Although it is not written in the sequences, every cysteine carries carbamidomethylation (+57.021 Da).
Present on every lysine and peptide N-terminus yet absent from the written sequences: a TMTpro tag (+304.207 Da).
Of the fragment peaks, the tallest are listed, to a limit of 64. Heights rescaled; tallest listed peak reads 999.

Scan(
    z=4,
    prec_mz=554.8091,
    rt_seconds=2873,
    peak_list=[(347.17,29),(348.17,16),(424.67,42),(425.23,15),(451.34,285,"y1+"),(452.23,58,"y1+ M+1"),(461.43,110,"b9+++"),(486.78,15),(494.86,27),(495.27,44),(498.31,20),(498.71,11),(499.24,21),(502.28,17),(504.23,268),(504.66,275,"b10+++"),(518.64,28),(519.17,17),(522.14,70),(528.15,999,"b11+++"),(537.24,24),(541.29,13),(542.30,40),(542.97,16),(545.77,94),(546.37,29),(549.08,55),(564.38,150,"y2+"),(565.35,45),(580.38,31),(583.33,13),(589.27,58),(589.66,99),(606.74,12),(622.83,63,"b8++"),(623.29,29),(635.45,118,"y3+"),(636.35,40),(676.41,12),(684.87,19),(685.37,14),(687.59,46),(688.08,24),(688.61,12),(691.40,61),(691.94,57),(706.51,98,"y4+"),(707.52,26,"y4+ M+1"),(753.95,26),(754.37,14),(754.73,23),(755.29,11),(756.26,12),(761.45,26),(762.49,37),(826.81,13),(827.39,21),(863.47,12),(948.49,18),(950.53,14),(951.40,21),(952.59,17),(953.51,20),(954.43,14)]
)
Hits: {"EREEPIADHEAALK": "almost certain"}
Monoisotopic mass: 2215.2094 Da; Precursor mass error: -0.9 ppm; Matched intensity: 55%; Bond coverage: 6 of 13; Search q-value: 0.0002; Protein match: Acetate kinase (ackA, A0A291QG80); Residues: 57-70

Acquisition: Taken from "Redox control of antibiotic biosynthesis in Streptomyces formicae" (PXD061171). Material from Streptomyces formicae was analysed. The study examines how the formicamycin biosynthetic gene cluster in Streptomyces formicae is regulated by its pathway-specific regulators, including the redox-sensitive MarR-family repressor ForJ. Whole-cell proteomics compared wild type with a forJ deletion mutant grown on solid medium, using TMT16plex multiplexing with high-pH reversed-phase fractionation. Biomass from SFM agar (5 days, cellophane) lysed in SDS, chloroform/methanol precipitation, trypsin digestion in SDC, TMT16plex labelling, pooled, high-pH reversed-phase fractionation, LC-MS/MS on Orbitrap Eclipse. Conditions of this sample: material: whole-cell biomass; medium: SFM agar; time: 5 days growth. The enzyme used for digestion was trypsin. The fragmentation method was CID, and the measurements were made on Orbitrap Eclipse. Fragment masses are of low resolution, good to about 0.5 m/z.